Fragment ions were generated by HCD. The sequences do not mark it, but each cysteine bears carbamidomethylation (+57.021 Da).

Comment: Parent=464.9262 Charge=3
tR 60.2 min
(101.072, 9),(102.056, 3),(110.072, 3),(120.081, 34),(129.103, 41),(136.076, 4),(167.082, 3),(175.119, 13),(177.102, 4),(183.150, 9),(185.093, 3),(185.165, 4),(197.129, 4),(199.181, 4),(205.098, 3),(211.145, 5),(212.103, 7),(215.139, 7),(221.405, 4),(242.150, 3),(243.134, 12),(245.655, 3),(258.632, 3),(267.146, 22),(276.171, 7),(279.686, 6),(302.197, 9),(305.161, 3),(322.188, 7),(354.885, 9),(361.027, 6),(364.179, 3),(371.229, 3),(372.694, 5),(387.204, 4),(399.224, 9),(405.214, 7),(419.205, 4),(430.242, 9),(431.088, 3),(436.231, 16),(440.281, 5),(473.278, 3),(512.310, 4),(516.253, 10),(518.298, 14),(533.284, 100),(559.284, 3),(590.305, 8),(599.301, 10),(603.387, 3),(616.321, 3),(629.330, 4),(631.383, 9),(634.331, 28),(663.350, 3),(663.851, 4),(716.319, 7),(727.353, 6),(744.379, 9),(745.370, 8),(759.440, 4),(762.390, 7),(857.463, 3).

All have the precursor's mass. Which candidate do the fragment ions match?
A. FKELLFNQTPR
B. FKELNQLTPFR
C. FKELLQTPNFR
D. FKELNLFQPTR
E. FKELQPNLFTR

The answer is C. Matched ions (b and y): 6 for A, 5 for B, 12 for C, 4 for D and 5 for E.

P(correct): 0.99
Annotation: [(101.07, "Imm-Q"), (102.06, "Imm-E"), (120.08, "Imm-F"), (175.12, "y1"), (212.10, "internal-PN"), (215.14, "internal-EL-28"), (242.15, "internal-LQ"), (243.13, "internal-EL"), (258.63, "y4-17^2"), (267.15, "y4^2"), (276.17, "b2"), (305.16, "y2-17"), (322.19, "y2"), (371.23, "internal-KEL"), (372.69, "y6-18^2"), (387.20, "b3-18"), (405.21, "b3"), (419.21, "y3-17"), (436.23, "y3"), (516.25, "y4-17"), (518.30, "b4"), (533.28, "y4"), (603.39, "a5"), (616.32, "y5-18"), (631.38, "b5"), (634.33, "y5"), (744.38, "y6-18"), (745.37, "y6-17"), (759.44, "b6"), (762.39, "y6"), (857.46, "y7-18")]